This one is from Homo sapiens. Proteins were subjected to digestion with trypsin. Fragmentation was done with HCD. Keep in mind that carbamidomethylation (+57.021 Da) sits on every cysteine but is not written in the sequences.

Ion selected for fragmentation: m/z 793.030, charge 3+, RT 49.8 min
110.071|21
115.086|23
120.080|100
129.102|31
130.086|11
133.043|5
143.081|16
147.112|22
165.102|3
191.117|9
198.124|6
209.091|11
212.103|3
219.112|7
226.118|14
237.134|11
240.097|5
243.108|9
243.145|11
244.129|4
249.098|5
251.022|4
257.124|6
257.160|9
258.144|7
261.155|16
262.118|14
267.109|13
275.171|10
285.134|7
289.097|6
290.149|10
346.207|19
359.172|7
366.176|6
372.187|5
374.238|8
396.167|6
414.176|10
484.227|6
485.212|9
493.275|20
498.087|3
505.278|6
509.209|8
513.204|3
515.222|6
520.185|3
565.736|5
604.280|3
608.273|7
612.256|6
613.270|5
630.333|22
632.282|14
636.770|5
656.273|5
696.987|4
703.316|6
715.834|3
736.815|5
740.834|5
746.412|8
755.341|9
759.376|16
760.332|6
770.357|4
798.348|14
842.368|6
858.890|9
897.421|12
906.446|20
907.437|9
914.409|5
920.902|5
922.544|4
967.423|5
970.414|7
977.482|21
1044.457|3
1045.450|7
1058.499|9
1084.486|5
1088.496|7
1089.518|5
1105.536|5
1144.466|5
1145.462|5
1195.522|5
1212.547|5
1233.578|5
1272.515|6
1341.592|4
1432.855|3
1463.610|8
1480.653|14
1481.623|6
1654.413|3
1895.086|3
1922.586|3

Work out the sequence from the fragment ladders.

The precursor, m/z 793.030 with charge state 3+, has neutral mass 2376.068 Da.

Here is the y series, read from the C-terminus and starting from water plus a proton (19.018):
y1 147.112: +128.094 = K
y2 275.171: +128.059 = Q
y3 346.207: +71.036 = A
y4 493.275: +147.068 = F
y5 630.333: +137.058 = H
y6 759.376: +129.043 = E
y7 906.446: +147.070 = F
y8 977.482: +71.036 = A
y9 1105.536: +128.054 = Q
y(n) 1480.653: +375.117 = unidentified residues
The last y ion falls 896.42 short of MH+, which corresponds to unidentified residues

b series read N-terminus first; origin at a proton (1.007):
b2 143.081: +142.074 = perhaps A + A
b3 290.149: +147.068 = F
b(n) 798.348: +508.199 = unidentified residues
b(n) 897.421: +99.073 = V
b(n) 1144.466: +247.045 = a gap (could be C(+57.02) + S, in either order)

The complement of y 1105.536 lies 128.08 from b 1144.466: Q

From these steps alone: [gap 142.074]F[gap 508.199]V[gap 247.045]QQAFEHFAQK.

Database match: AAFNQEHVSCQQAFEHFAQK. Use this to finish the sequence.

Gap 142.074 -> AA (142.074)
Gap 508.199 -> NQEH (508.203)
Gap 247.045 -> SC[Carbamidomethyl] (247.063)
Peptide mass: 2376.071 Da (calculated).

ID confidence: firm
Interpreted peaks: 147.11 is y1 | 275.17 is y2 | 346.21 is y3 | 493.28 is y4 | 630.33 is y5 | 759.38 is y6 | 906.45 is y7 | 977.48 is y8 | 1105.54 is y9 | 1480.65 is y12 | 740.83 is y12 2+ | 858.89 is y14 2+ | 1044.46 is y17 2+ | 143.08 is b2 | 290.15 is b3 | 798.35 is b7 | 897.42 is b8 | 1144.47 is b10 | 636.77 is b11 2+ | 129.10 is y1-H2O | 130.09 is y1-NH3 | 257.16 is y2-H2O | 258.14 is y2-NH3 | 914.41 is y15-H2O 2+ | 515.22 is b5-NH3 | 967.42 is b9-NH3 | 115.09 is a2 | 770.36 is a7 | 191.12 is int. AF-CO | 219.11 is int. AF | 237.13 is int. HV | 243.11 is int. NQ | 249.10 is int. EH-H2O | 257.12 is int. QQ | 262.12 is int. FN | 267.11 is int. EH | 285.13 is int. HF | 289.10 is int. CQ | 366.18 is int. EHV | 396.17 is int. FEH-H2O | 414.18 is int. FEH | 484.23 is int. HFAQ | 485.21 is int. AFEH | 509.21 is int. NQEH | 110.07 is imm(H) | 120.08 is imm(F) | 133.04 is imm(C(cam)) | 1145.46 is b10 M+1